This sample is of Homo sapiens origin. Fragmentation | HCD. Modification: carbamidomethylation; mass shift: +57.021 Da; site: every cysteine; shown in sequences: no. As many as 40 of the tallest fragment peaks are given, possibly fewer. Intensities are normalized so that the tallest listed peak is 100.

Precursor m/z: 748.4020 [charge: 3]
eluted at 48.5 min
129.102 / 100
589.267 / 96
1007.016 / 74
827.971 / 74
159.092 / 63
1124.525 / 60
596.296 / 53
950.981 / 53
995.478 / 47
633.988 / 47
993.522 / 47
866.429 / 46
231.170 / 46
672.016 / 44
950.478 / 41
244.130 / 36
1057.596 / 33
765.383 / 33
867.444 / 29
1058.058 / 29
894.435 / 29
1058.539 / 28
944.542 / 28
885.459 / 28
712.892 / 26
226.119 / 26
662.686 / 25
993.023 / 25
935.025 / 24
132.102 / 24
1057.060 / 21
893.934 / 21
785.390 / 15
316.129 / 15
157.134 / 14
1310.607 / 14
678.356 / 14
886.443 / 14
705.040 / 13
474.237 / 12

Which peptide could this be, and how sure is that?
KDMVDPVTGDKLTDRDIIVL
Estimated probability: 99%

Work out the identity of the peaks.
b5+ at 589.267, b18++ at 1007.016, y15++ at 827.971, b17++ isotope at 950.981, y2+ at 231.170, b17++ at 950.478, b2+ at 244.130, y19++ at 1058.058, b16++ isotope at 894.435, y8+ at 944.542, b2-H2O+ at 226.119, y17++ at 935.025, y1+ at 132.102, b16++ at 893.934, b7+ at 785.390, b8+ at 886.443, b4+ at 474.237

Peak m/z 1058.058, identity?
m/z 1058.058 represents y19++, namely the last 19 residues (DMVDPVTGDKLTDRDIIVL), charge 2+.

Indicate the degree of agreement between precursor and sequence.
Taking 748.4032 as the calculated m/z, the error equals -1.7 ppm.